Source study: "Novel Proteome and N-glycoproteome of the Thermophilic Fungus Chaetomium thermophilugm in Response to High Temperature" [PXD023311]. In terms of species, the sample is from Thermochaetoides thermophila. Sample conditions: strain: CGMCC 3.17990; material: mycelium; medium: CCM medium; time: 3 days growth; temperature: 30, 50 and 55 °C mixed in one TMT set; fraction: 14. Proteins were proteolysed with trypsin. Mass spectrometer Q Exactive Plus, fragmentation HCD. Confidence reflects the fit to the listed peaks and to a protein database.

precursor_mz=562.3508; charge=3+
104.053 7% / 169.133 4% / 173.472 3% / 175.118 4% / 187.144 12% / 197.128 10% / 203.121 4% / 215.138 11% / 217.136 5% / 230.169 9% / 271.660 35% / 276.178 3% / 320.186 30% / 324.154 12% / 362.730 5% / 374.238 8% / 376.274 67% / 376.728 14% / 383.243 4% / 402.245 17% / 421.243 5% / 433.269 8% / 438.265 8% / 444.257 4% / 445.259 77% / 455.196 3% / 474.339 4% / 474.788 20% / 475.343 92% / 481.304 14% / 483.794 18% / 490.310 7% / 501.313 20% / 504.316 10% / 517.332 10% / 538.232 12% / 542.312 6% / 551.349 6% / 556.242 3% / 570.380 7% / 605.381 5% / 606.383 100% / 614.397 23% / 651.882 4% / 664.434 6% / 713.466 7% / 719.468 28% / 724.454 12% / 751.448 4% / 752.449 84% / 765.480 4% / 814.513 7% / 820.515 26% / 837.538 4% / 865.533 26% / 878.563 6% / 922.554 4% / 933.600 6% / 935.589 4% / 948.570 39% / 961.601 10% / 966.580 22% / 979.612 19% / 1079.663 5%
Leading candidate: [TMT6plex]-SQPPLLTLMVK[TMT6plex]
Probability: 99%
Modifications: a TMT 6/10/11-plex tag on the N-terminus and a TMT 6/10/11-plex tag on K11 | Formula: C72[13C]8H139N15[15N]2O19S | Error: -3.4 ppm | Intensity explained: 63% | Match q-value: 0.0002 | Protein: Trehalase (CTHT_0056580, G0SCB0) | Species: Chaetomium thermophilum | Residues whose order the peaks leave open: S1-Q2, P4-L5
Ion assignments: [(606.383, "y3"), (475.343, "y2"), (752.449, "b5"), (445.259, "b2"), (376.274, "y1"), (948.570, "b7-H2O"), (719.468, "y4"), (820.515, "y5"), (865.533, "b6"), (966.580, "b7"), (402.245, "y5-NH3^2"), (187.144, "int LT-CO"), (724.454, "a5"), (215.138, "int LT"), (197.128, "int LT-H2O"), (230.169, "intact tag"), (104.053, "imm(M)"), (933.600, "y6"), (542.312, "b3"), (1079.663, "b8"), (837.538, "a6")]